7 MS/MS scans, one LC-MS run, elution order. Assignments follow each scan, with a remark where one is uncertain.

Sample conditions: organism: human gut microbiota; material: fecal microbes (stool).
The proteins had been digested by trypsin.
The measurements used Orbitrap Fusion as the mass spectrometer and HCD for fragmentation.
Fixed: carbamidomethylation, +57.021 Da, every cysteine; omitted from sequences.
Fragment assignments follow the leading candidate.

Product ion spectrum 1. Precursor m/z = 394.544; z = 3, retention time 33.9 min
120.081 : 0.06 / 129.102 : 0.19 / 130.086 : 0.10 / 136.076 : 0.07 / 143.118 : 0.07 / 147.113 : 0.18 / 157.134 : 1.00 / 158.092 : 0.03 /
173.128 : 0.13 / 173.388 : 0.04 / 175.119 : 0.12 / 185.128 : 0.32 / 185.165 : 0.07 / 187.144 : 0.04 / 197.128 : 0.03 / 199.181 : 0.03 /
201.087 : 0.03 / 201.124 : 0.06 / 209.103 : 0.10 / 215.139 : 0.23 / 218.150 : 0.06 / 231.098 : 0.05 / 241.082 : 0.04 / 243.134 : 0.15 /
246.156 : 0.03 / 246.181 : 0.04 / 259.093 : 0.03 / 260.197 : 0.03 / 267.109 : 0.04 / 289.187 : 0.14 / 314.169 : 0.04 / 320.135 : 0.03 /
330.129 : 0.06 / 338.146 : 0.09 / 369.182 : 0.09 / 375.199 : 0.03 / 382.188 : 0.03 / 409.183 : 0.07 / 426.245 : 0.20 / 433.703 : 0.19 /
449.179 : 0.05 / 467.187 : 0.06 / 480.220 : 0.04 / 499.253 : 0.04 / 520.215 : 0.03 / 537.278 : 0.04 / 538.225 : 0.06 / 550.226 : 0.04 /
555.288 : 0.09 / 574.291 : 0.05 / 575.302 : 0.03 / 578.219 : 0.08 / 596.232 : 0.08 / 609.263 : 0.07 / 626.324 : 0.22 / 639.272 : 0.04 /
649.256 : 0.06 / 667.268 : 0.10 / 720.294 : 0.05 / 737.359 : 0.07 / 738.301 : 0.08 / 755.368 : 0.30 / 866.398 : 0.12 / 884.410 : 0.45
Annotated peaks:
147.113: y1
218.150: y2
289.187: y3
426.245: y4
555.288: y5
626.324: y6
755.368: y7
884.410: y8
499.253: y9 2+
185.128: b2
129.102: y1-H2O
130.086: y1-NH3
201.124: y2-NH3
537.278: y5-H2O
737.359: y7-H2O
369.182: y7-H2O 2+
866.398: y8-H2O
433.703: y8-H2O 2+
157.134: a2
201.087: int(EA)
209.103: int(HA)
215.139: int(LE-CO)
231.098: int(EE-CO)
241.082: int(EE-H2O)
243.134: int(LE)
259.093: int(EE)
267.109: int(EH)
314.169: int(ALE)
320.135: int(AEH-H2O)
330.129: int(EEA)
338.146: int(AEH)
409.183: int(AEHA)
467.187: int(EAEH)
Possible sequences:
* IALEEAEHAAK	99%
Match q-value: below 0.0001

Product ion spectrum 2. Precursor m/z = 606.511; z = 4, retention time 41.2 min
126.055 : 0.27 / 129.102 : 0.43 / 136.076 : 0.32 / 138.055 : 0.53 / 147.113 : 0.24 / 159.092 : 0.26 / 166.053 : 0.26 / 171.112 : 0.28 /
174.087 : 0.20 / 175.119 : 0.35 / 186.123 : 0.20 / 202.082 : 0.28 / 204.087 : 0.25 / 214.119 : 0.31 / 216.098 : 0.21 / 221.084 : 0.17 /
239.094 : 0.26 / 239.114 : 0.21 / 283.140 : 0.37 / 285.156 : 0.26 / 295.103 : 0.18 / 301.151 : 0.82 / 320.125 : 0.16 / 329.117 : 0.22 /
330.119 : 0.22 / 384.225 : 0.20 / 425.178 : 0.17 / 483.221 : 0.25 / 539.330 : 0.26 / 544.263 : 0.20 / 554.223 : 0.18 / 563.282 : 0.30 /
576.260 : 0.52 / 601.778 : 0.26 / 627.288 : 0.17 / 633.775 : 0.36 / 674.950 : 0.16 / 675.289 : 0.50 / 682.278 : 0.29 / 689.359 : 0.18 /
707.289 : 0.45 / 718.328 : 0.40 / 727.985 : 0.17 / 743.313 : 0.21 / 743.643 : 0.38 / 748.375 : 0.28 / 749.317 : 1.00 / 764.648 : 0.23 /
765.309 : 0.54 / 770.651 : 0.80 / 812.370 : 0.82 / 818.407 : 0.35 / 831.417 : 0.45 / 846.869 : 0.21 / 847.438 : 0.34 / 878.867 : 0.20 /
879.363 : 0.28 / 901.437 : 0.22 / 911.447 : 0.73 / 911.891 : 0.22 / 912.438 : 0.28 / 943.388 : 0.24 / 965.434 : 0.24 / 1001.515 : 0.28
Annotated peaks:
175.119: y1
689.359: y5
818.407: y6
965.434: y7
483.221: y7 2+
576.260: y8 2+
633.775: y9 2+
707.289: y10 2+
878.867: y14 2+
943.388: y15 2+
674.950: y16 3+
770.651: y19 3+
171.112: b2
901.437: y7-CH4SO
544.263: y8-CH4SO 2+
601.778: y9-CH4SO 2+
675.289: y10-CH4SO 2+
846.869: y14-CH4SO 2+
216.098: int(GAS)
425.178: int(GETH)
159.092: immonium W
879.363: y14 2+ iso1
Possible sequences:
* IGETHEGASQM[+15.9949]DWM[+15.9949]EQEKER	99%
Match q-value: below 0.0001

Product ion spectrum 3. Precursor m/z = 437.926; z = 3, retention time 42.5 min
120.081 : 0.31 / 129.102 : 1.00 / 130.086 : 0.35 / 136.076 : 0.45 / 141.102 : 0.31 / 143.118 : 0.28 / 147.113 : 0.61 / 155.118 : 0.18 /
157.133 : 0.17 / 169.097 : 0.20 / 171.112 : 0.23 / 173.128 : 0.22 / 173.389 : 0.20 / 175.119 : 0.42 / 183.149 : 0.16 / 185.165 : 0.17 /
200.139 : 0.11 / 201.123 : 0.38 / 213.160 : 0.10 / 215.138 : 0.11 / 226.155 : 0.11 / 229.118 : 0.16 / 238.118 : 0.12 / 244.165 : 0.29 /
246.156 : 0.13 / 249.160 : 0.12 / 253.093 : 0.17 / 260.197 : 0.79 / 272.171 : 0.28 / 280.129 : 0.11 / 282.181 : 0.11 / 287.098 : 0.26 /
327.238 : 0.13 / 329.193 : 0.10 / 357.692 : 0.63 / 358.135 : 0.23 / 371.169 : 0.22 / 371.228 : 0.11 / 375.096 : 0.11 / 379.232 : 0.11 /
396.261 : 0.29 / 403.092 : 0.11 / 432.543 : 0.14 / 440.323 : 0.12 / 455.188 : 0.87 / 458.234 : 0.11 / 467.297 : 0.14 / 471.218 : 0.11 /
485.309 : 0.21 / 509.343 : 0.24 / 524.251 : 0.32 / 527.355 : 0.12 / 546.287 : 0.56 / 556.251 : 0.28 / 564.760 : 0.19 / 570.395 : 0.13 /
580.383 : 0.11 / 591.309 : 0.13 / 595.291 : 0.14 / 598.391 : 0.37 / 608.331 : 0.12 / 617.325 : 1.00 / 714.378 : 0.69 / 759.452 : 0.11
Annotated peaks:
147.113: y1
260.197: y2
546.287: y5
617.325: y6
714.378: y7
357.692: y7 2+
327.238: b3
440.323: b4
527.355: b5
598.391: b6
129.102: y1-H2O
130.086: y1-NH3
155.118: b3-H2O 2+
509.343: b5-H2O
580.383: b6-H2O
570.395: a6
287.098: int(GND)
358.135: int(AGND)
371.228: int(VISA)
455.188: int(PAGND)
Possible sequences:
* KVVISAPAGNDLK	99%
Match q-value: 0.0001

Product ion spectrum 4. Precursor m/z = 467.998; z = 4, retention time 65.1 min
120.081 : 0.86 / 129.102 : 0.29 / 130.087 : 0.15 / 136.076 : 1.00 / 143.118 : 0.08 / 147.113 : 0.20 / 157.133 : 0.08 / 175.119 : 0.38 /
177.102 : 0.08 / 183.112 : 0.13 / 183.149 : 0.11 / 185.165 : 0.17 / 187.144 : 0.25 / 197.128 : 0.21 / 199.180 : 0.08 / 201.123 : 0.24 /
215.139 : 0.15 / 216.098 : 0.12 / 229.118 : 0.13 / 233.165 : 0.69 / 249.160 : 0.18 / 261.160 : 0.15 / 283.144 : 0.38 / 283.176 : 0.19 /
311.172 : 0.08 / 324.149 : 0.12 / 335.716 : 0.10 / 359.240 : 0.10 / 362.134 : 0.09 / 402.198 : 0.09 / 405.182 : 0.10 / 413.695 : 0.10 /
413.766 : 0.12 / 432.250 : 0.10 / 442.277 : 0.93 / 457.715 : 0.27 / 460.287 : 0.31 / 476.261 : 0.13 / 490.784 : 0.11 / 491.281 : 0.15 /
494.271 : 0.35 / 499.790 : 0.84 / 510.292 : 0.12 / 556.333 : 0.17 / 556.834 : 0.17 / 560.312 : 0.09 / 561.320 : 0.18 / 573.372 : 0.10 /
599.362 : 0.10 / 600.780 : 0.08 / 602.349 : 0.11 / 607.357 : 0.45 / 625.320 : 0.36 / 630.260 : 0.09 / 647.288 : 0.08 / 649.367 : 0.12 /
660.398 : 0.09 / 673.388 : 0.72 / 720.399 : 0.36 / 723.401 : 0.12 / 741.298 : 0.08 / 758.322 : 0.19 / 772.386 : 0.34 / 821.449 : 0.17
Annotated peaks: nothing assigned
Possible sequences: unknown

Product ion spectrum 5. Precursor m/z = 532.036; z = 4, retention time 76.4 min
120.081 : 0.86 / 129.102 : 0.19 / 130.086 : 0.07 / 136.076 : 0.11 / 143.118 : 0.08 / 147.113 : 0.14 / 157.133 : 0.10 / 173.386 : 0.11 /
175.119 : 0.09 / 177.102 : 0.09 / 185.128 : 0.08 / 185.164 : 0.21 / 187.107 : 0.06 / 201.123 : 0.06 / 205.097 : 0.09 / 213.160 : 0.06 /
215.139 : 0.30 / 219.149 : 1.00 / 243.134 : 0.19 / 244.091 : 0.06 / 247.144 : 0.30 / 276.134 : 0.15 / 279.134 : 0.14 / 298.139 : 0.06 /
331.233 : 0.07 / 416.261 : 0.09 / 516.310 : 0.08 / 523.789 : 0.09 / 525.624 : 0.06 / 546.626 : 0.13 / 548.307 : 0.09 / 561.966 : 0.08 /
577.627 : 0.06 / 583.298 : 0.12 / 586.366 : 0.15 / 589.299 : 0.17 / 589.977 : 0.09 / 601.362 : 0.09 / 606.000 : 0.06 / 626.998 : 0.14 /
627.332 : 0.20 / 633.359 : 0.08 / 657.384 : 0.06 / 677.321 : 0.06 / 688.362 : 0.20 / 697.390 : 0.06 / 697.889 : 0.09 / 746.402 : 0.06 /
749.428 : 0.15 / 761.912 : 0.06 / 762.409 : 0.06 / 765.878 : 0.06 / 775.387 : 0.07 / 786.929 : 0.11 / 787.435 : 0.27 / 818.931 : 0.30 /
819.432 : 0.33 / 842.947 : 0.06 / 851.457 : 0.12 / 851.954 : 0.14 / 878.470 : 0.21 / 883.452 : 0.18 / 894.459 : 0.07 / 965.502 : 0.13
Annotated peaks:
147.113: y1
331.233: y3
548.307: y10 2+
633.359: y12 2+
697.390: y13 2+
761.912: y14 2+
818.931: y15 2+
883.452: y16 2+
589.299: y16 3+
626.998: y17 3+
247.144: b2
129.102: y1-H2O
130.086: y1-NH3
201.123: y2-NH3
516.310: y10-CH4SO 2+
601.362: y12-CH4SO 2+
786.929: y15-CH4SO 2+
851.457: y16-CH4SO 2+
775.387: b13-H2O 2+
219.149: a2
120.081: immonium F
627.332: y17 3+ iso1
697.889: y13 2+ iso1
762.409: y14 2+ iso1
819.432: y15 2+ iso1
851.954: y16-CH4SO 2+ iso1
Possible sequences:
* FVIENEQGLHM[+15.9949]RPAGVLAK	99%
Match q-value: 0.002

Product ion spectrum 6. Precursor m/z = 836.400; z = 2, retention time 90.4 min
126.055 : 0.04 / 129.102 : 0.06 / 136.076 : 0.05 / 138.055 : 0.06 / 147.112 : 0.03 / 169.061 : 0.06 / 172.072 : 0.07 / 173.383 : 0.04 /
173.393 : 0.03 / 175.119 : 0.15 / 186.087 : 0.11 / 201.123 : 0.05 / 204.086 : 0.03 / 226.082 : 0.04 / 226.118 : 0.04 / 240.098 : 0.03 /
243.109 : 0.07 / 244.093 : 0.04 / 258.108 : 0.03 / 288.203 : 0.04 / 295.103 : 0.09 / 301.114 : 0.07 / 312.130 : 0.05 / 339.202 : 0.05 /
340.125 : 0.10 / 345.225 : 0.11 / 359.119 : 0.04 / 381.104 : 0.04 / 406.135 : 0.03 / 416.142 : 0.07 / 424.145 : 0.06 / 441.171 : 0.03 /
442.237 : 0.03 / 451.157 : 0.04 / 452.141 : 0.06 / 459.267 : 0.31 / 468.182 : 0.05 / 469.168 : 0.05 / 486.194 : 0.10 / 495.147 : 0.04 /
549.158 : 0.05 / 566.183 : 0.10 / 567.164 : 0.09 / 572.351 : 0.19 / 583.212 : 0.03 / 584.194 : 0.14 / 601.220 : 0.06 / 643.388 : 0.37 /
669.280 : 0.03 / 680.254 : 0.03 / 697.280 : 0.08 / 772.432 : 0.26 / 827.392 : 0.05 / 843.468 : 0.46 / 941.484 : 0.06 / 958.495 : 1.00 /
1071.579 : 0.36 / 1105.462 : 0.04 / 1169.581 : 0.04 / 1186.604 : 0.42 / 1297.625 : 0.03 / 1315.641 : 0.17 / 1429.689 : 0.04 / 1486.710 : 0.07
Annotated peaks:
175.119: y1
288.203: y2
345.225: y3
459.267: y4
572.351: y5
643.388: y6
772.432: y7
843.468: y8
958.495: y9
1071.579: y10
1186.604: y11
1315.641: y12
1429.689: y13
1486.710: y14
186.087: b2
243.109: b3
486.194: b5
601.220: b6
442.237: y4-NH3
1169.581: y11-NH3
169.061: b2-NH3
226.082: b3-NH3
340.125: b4-NH3
468.182: b5-H2O
469.168: b5-NH3
583.212: b6-H2O
584.194: b6-NH3
697.280: b7-NH3
827.392: parent-H2O 2+
172.072: int(NG)
244.093: int(NE)
301.114: int(GNE)
359.119: int(NED)
416.142: int(GNED)
Possible sequences:
* ANGNEDIDAEAINGIR	99%
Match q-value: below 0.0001

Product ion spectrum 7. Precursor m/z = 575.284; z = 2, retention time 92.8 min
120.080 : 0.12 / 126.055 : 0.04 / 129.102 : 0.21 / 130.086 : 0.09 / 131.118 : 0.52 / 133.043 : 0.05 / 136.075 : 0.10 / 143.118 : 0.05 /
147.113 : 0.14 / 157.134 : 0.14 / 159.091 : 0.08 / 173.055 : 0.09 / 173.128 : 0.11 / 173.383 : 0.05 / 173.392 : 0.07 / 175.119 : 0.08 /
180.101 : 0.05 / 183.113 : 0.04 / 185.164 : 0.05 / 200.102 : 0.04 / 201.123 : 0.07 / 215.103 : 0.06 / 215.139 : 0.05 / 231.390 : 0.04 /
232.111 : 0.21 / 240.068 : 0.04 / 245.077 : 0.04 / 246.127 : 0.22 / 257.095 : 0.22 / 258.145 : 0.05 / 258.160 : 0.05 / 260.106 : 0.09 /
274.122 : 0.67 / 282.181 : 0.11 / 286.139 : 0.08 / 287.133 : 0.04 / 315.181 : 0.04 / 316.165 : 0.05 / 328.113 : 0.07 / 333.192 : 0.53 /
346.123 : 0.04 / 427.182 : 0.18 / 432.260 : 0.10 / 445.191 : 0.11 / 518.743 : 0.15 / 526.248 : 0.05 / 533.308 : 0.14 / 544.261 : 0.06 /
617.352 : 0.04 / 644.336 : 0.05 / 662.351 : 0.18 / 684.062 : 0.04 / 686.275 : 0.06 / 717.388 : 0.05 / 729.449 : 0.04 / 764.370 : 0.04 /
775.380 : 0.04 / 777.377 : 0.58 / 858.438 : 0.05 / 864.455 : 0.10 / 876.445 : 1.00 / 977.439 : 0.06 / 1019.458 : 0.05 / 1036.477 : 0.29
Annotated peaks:
147.113: y1
333.192: y2
432.260: y3
533.308: y4
662.351: y5
777.377: y6
876.445: y7
1036.477: y8
518.743: y8 2+
274.122: b2
129.102: y1-H2O
130.086: y1-NH3
315.181: y2-H2O
316.165: y2-NH3
644.336: y5-H2O
858.438: y7-H2O
1019.458: y8-NH3
246.127: a2
173.128: int(TV-CO)
183.113: int(TV-H2O)
201.123: int(TV)
215.103: int(VD)
232.111: int(CV-CO)
245.077: int(DE)
260.106: int(CV)
328.113: int(DET-H2O)
346.123: int(DET)
445.191: int(VDET)
133.043: immonium C(cam)
159.091: immonium W
Possible sequences:
* LCVDETVWK	99%
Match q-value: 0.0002